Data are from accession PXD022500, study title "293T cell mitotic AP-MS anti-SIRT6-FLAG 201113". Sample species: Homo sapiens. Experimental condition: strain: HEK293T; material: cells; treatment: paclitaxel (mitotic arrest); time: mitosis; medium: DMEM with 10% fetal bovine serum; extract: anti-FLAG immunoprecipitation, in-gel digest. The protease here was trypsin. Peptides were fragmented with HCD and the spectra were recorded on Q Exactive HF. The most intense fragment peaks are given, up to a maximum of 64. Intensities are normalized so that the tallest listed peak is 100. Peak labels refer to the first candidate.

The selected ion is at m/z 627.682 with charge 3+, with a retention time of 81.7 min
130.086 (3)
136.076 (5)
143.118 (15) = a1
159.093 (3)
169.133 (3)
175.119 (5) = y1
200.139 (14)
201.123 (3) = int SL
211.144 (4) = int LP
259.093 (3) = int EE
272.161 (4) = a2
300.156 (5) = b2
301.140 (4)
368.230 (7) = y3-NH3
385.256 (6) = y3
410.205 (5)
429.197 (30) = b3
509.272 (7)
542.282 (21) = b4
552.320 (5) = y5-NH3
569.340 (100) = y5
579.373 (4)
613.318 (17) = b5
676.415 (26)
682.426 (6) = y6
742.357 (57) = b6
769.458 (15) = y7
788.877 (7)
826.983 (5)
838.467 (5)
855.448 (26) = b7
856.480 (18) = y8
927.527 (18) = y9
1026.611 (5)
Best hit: [Carbamidomethyl]-LEEIAELVASSLPSPLR
Assignment confidence: moderate
Runners-up: none found
Precursor neutral mass: 1880.024 Da